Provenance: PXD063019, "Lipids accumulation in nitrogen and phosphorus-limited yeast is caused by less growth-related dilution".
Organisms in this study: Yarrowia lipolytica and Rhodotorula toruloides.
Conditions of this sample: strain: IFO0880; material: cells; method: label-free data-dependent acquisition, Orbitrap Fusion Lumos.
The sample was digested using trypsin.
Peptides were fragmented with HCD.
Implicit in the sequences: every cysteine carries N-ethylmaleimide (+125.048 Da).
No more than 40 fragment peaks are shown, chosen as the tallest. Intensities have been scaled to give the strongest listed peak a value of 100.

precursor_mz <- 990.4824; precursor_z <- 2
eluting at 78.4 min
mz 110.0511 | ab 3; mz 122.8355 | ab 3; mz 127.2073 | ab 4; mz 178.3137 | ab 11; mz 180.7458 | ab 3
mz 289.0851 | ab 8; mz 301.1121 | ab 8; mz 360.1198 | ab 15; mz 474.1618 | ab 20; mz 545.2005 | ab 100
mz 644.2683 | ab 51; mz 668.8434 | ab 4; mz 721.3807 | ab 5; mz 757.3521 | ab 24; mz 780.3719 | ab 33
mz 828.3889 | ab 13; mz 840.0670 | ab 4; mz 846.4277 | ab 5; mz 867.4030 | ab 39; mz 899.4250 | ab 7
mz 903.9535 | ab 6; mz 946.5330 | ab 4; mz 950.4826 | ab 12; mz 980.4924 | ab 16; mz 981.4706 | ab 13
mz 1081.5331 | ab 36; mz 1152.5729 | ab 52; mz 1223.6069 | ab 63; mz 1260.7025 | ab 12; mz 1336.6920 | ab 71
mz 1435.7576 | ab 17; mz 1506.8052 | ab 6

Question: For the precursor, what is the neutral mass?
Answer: 1978.950 Da, where the mass equals 2 times (m/z − 1.00728).

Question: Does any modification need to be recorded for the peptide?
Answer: Yes. Modification entry: acetylation on the N-terminus.

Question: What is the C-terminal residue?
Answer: Arginine, symbol R.

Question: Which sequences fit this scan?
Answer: [Acetyl]-MDANAVLAATLSPNHQER
Probability: 0.99
Alternative assignments: none

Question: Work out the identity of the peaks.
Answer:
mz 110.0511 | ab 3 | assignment ?; mz 122.8355 | ab 3 | assignment ?; mz 127.2073 | ab 4 | assignment ?; mz 178.3137 | ab 11 | assignment ?; mz 180.7458 | ab 3 | assignment ?
mz 289.0851 | ab 8 | assignment b2; mz 301.1121 | ab 8 | assignment int. DAN; mz 360.1198 | ab 15 | assignment b3; mz 474.1618 | ab 20 | assignment b4; mz 545.2005 | ab 100 | assignment b5
mz 644.2683 | ab 51 | assignment b6; mz 668.8434 | ab 4 | assignment y12^2; mz 721.3807 | ab 5 | assignment ?; mz 757.3521 | ab 24 | assignment b7; mz 780.3719 | ab 33 | assignment y6
mz 828.3889 | ab 13 | assignment b8; mz 840.0670 | ab 4 | assignment ?; mz 846.4277 | ab 5 | assignment ?; mz 867.4030 | ab 39 | assignment y7; mz 899.4250 | ab 7 | assignment b9
mz 903.9535 | ab 6 | assignment y17^2; mz 946.5330 | ab 4 | assignment ?; mz 950.4826 | ab 12 | assignment ?; mz 980.4924 | ab 16 | assignment y8; mz 981.4706 | ab 13 | assignment precursor-H2O^2
mz 1081.5331 | ab 36 | assignment y9; mz 1152.5729 | ab 52 | assignment y10; mz 1223.6069 | ab 63 | assignment y11; mz 1260.7025 | ab 12 | assignment ?; mz 1336.6920 | ab 71 | assignment y12
mz 1435.7576 | ab 17 | assignment y13; mz 1506.8052 | ab 6 | assignment y14

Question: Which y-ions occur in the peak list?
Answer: y6, y7, y8, y9, y10, y11, y12, y13, y14 and y17.

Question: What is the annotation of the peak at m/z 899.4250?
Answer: m/z 899.4250: b9, the first 9 residues (MDANAVLAA), charge 1+.